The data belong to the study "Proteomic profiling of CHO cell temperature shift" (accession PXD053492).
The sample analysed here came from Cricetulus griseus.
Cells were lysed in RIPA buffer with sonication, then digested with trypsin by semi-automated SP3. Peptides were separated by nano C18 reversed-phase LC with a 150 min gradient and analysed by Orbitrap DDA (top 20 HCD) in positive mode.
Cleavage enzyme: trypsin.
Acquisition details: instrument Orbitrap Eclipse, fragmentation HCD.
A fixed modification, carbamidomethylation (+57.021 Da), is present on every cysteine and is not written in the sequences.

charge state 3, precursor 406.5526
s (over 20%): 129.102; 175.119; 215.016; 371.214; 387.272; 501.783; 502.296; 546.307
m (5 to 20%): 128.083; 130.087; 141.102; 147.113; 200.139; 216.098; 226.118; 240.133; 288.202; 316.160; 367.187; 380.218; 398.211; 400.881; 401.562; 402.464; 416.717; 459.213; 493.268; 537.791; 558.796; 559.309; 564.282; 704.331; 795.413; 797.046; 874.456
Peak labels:
* 175.119 = y1+
* 288.202 = y2+
* 387.272 = y3+
* 502.296 = y4+
* 380.218 = y6++
* 874.456 = y7+
* 501.783 = y8++
* 558.796 = y9++
* 216.098 = b2+
* 459.213 = b4+
* 371.214 = y6-H2O++
* 493.268 = y8-NH3++
* 400.881 = p-NH3+++
Best candidate: TNKDEKDVLR
Chance of being right: 99%
Modified residues: none
Molecular formula: C50H88N16O19
Calculated mass: 1216.6412 Da
Bond coverage: 8 of 9
Order not fixed by the main ion series: E5-K6